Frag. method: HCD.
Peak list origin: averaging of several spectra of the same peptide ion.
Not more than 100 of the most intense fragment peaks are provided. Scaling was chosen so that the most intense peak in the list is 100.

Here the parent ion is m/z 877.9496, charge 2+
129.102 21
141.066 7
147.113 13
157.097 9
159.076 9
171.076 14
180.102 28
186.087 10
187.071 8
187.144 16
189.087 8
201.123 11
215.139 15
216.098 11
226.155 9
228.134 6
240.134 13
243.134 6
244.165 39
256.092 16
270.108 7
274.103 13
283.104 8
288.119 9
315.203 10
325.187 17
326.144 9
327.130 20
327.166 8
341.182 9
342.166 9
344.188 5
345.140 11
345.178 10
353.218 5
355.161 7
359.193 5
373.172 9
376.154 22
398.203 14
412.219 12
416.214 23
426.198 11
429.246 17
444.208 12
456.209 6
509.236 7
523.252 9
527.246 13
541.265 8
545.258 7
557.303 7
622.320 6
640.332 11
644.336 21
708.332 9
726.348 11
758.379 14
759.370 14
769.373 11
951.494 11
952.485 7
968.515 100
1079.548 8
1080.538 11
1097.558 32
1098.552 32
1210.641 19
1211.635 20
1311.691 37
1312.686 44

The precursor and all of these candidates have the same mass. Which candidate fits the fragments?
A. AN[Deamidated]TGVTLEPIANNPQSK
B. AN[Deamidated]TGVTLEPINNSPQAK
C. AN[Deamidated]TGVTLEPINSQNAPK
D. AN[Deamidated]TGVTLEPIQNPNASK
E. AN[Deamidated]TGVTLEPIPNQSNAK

C - AN[Deamidated]TGVTLEPINSQNAPK. b and y ions matched: 11 for A, 13 for B, 16 for C, 11 for D and 11 for E.

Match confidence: almost certain
Fragment matches:
- 129.102: y1-H2O+
- 147.113: y1+
- 157.097: GV internal
- 159.076: a2+
- 186.087: NA internal
- 187.071: b2+
- 187.144: TL-CO internal
- 201.123: VT internal
- 215.139: TL internal
- 216.098: SQ internal
- 226.155: y2-H2O+
- 228.134: IN internal
- 243.134: LE internal
- 244.165: y2+
- 256.092: N[Deamidated]TG-H2O internal
- 270.108: b3-H2O+
- 274.103: N[Deamidated]TG internal
- 288.119: b3+
- 315.203: y3+
- 325.187: PIN internal
- 327.130: b4-H2O+
- 345.140: b4+
- 359.193: TGVT internal
- 373.172: N[Deamidated]TGV internal
- 412.219: y4-NH3+
- 416.214: a5+
- 426.198: b5-H2O+
- 429.246: y4+
- 444.208: b5+
- 527.246: b6-H2O+
- 545.258: b6+
- 557.303: y5+
- 640.332: b7-H2O+
- 644.336: y6+
- 758.379: y7+
- 769.373: b8-H2O+
- 951.494: y9-NH3+
- 952.485: y9-NH3+ M+1
- 968.515: y9+
- 1079.548: y10-H2O+
- 1080.538: y10-NH3+
- 1097.558: y10+
- 1098.552: y10+ M+1
- 1210.641: y11+
- 1211.635: y11+ M+1
- 1311.691: y12+
- 1312.686: y12+ M+1